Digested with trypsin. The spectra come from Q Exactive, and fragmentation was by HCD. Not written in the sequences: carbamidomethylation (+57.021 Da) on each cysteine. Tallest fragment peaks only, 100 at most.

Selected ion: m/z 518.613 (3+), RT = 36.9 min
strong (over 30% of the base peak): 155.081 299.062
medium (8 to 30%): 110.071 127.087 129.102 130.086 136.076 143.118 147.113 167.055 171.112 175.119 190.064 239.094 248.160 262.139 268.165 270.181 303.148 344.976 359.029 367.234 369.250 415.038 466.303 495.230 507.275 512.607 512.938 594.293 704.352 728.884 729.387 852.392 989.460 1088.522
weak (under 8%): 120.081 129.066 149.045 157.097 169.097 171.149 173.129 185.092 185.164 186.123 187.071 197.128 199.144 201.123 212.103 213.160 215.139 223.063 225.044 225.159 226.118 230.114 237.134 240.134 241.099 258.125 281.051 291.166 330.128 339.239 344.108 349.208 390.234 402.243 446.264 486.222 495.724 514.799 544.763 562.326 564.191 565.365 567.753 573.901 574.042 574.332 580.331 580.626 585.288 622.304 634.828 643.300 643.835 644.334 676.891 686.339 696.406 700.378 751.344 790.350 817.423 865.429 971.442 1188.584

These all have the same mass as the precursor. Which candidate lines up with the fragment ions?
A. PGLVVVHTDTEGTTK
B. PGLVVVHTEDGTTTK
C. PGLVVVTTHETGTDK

B, that is, PGLVVVHTEDGTTTK.

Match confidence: very strong
Interpreted peaks: 155.08 b2; 129.10 y1-H2O; 110.07 imm(H); 147.11 y1; 852.39 y8; 495.23 y9²⁺; 268.17 b3; 704.35 b14²⁺; 729.39 y14²⁺ M+1; 130.09 y1-NH3; 270.18 int. GLV; 728.88 y14²⁺; 989.46 y9; 127.09 a2; 367.23 b4; 143.12 int. GL-CO; 171.11 int. GL; 1088.52 y10; 369.25 int. GLVV; 512.94 precursor-NH3³⁺; 594.29 y11²⁺; 466.30 b5; 512.61 precursor-H2O³⁺; 507.28 y5; 248.16 y2; 644.33 y12²⁺ M+1; 751.34 y7; 185.16 int. LV-CO; 544.76 y10²⁺; 622.30 y6; 171.15 int. VV-CO; 213.16 int. LV; 643.84 y12²⁺; 237.13 int. VH; 402.24 b8²⁺; 199.14 int. VV; 349.21 y3; 700.38 y13²⁺; 565.37 b6; 486.22 y9-H2O²⁺; 634.83 y12-H2O²⁺; 339.24 a4; 585.29 y11-H2O²⁺; 971.44 y9-H2O